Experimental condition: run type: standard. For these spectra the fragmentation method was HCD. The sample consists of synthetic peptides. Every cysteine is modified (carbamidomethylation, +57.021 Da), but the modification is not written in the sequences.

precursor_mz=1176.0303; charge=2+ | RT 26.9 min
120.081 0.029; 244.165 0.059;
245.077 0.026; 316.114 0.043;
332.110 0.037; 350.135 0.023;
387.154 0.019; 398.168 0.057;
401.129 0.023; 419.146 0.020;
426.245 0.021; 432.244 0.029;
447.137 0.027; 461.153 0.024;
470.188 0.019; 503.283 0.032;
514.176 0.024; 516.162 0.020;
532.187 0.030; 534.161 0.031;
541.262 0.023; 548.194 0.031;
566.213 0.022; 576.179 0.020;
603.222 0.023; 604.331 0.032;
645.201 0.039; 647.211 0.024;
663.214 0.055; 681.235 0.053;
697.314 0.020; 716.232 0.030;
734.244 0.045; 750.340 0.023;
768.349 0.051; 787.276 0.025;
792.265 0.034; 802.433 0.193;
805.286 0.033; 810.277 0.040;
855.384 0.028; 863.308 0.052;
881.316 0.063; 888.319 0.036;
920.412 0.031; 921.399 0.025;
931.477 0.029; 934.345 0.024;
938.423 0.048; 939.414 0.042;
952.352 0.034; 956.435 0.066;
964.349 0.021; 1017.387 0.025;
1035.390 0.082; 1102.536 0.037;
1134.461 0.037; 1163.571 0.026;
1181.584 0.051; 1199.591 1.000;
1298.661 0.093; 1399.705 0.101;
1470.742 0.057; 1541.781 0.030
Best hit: FSDSEDEAATVPGNEPTTASTPK
Confidence: 99%
Calculated mass: 2350.0448 Da; Mass error: +0.5 ppm; Neutral mass: 2350.046 Da
Identified fragments: 120.081 imm(F), 244.165 y2, 245.077 int(ED), 316.114 int(DEA), 332.110 int(DSE), 350.135 b3, 387.154 int(DEAA), 398.168 int(PGNE), 432.244 y4, 447.137 int(DSED), 461.153 int(SEDE), 503.283 y5, 548.194 b5-H2O, 566.213 b5, 604.331 y6, 681.235 b6, 792.265 b7-H2O, 802.433 y8, 810.277 b7, 863.308 b8-H2O, 881.316 b8, 931.477 y9, 934.345 b9-H2O, 952.352 b9, 1035.390 b10-H2O, 1102.536 y11, 1134.461 b11-H2O, 1181.584 y12-H2O, 1199.591 y12, 1298.661 y13, 1399.705 y14, 1470.742 y15, 1541.781 y16